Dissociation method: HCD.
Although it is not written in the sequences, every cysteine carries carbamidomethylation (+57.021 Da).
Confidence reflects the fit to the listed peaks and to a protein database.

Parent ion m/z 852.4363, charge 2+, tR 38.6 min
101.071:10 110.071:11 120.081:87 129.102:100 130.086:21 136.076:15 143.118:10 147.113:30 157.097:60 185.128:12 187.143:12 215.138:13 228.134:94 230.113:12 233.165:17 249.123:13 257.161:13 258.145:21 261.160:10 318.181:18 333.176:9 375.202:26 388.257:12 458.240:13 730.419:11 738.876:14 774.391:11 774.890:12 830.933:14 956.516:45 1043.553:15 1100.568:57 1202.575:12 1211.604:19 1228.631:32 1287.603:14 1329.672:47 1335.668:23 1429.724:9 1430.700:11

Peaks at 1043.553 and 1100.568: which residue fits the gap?
Difference 57.015, in line with glycine (G) (residue mass 57.021).

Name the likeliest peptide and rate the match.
{"[+43.0058]-LAFTQGSPERDALQK": "99%"}

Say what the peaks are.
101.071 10 imm. Q
110.071 11 unassigned
120.081 87 imm. F
129.102 100 a1
130.086 21 y1-NH3
136.076 15 unassigned
143.118 10 unassigned
147.113 30 y1
157.097 60 b1
185.128 12 int. AL
187.143 12 unassigned
215.138 13 unassigned
228.134 94 b2
230.113 12 int. TQ
233.165 17 unassigned
249.123 13 int. FT
257.161 13 y2-H2O
258.145 21 y2-NH3
261.160 10 unassigned
318.181 18 unassigned
333.176 9 unassigned
375.202 26 b3
388.257 12 y3
458.240 13 b4-H2O
730.419 11 y6
738.876 14 y13²⁺
774.391 11 y14²⁺
774.890 12 y14²⁺ M+1
830.933 14 unassigned
956.516 45 y8
1043.553 15 y9
1100.568 57 y10
1202.575 12 unassigned
1211.604 19 y11-NH3
1228.631 32 y11
1287.603 14 unassigned
1329.672 47 y12
1335.668 23 unassigned
1429.724 9 unassigned
1430.700 11 unassigned

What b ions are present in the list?
b1, b2 and b3.

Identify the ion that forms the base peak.
That peak, m/z 129.102, is a1: the first residue (L), charge 1+, minus CO.